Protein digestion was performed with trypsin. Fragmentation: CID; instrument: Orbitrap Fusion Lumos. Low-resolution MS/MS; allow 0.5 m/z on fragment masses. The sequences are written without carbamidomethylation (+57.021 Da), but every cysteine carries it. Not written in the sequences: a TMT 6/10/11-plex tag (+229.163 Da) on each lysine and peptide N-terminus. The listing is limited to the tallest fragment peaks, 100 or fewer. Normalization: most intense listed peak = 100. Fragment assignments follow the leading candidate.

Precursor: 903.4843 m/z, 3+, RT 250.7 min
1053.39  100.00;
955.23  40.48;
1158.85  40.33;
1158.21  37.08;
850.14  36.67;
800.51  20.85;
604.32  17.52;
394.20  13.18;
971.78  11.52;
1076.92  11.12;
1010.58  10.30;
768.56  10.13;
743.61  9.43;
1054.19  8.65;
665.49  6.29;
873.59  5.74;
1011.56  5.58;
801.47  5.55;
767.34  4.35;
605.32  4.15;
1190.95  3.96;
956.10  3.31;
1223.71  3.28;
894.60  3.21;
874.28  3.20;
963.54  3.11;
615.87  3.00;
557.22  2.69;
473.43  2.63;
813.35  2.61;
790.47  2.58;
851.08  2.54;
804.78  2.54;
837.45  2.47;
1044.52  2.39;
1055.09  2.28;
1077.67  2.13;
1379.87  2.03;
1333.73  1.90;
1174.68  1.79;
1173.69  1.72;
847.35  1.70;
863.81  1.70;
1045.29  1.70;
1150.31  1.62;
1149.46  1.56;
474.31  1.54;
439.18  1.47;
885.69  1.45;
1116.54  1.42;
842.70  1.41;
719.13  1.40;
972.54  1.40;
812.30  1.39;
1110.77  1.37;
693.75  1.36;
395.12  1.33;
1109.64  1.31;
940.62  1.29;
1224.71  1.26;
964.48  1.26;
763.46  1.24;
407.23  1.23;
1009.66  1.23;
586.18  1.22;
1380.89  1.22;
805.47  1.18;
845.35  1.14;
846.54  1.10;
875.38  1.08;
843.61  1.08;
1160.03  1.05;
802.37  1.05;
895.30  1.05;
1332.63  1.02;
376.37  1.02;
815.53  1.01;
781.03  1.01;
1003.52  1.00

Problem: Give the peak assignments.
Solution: 1053.39: b18^2 | 955.23: b16^2 | 1158.85: y22^2 | 1158.21: b20^2 | 850.14: b14^2 | 800.51: y7 or b13^2 | 604.32: y5 | 394.20: y3 | 1010.58: y9 | 743.61: b12^2 | 665.49: b10^2 | 1011.56: y9 M+1 | 605.32: y5 M+1 | 1223.71: y11 | 615.87: b9^2 | 813.35: b5-18 | 1379.87: y13 | 395.12: y3 M+1 | 1224.71: y11 M+1 | 1380.89: y13 M+1

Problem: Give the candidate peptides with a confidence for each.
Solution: YAHMVDVGQVGVNVPIPVPLPMF (prob. 99%)

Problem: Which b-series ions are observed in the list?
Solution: b9, b10, b12, b14, b16, b18 and b20.

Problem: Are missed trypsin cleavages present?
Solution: Zero missed sites.